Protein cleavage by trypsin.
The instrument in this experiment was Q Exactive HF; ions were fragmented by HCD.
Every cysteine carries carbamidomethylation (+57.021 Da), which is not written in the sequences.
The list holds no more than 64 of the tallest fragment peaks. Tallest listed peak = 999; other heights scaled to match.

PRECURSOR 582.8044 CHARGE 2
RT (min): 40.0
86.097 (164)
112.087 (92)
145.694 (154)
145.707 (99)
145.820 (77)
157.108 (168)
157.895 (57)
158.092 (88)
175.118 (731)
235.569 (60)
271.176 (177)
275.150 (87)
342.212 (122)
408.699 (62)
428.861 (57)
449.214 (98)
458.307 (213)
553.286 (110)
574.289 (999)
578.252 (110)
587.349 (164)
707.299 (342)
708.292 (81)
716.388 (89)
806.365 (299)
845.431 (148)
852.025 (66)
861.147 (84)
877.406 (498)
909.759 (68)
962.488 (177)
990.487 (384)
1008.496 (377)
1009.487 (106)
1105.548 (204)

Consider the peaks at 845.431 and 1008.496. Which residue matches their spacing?
The gap comes to 163.065. The residue that fits is tyrosine (Y), residue mass 163.063.

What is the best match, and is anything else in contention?
RYEEEVALR, probability 99%

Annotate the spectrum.
86.097 is L/I immonium; 112.087 is R-NH3 immonium; 157.108 is y1-H2O; 158.092 is y1-NH3; 175.118 is y1; 271.176 is y2-NH3; 342.212 is y3-NH3; 449.214 is b3; 458.307 is y4; 574.289 is precursor-NH3++; 578.252 is b4; 587.349 is y5; 707.299 is b5; 716.388 is y6; 806.365 is b6; 845.431 is y7; 877.406 is b7; 962.488 is a8; 990.487 is b8; 1008.496 is y8